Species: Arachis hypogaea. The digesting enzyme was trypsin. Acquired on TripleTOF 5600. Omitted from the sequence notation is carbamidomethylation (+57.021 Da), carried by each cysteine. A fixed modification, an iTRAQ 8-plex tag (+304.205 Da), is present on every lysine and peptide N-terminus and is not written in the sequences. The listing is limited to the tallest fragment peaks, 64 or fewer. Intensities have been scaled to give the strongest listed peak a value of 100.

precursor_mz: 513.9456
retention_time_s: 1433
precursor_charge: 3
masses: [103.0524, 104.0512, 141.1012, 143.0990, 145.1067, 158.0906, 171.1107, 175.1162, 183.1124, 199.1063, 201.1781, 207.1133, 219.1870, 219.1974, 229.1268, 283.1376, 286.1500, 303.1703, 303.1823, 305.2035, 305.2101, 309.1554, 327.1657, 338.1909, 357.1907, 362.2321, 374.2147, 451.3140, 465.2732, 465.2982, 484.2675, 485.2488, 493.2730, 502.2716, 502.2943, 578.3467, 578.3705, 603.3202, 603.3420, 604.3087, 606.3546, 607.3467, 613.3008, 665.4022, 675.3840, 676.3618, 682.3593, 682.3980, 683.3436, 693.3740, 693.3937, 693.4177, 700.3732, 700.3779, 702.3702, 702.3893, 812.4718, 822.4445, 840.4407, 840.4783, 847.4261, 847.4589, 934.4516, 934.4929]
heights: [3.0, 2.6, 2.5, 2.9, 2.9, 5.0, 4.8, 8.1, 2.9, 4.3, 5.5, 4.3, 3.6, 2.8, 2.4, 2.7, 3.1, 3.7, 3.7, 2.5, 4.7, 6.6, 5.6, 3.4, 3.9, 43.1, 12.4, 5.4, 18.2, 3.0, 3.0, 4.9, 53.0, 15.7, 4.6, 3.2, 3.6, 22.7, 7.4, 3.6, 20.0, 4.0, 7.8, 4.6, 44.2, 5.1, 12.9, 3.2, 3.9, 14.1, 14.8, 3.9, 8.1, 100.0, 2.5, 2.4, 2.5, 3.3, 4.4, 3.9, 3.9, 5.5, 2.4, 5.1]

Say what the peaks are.
175.1162 (y1+) | 303.1823 (y3+) | 374.2147 (y4+) | 502.2716 (y5+) | 603.3202 (y6+) | 700.3732 (y7+) | 847.4261 (y8+) | 362.2321 (b1+) | 493.2730 (b2+) | 606.3546 (b3+) | 693.3937 (b4+) | 158.0906 (y1-NH3+) | 229.1268 (y2-NH3+) | 286.1500 (y3-NH3+) | 357.1907 (y4-NH3+) | 485.2488 (y5-NH3+) | 682.3593 (y7-H2O+) | 683.3436 (y7-NH3+) | 675.3840 (b4-H2O+) | 822.4445 (b5-H2O+) | 465.2732 (a2+) | 578.3705 (a3+) | 171.1107 (PT-CO internal) | 199.1063 (PT internal) | 309.1554 (PTQ-H2O internal) | 327.1657 (PTQ internal) | 104.0512 (Imm-M) | 305.2101 (cleaved tag)

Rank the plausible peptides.
GMLSFPTQAGAR - 0.99

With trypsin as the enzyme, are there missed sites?
Count: 0.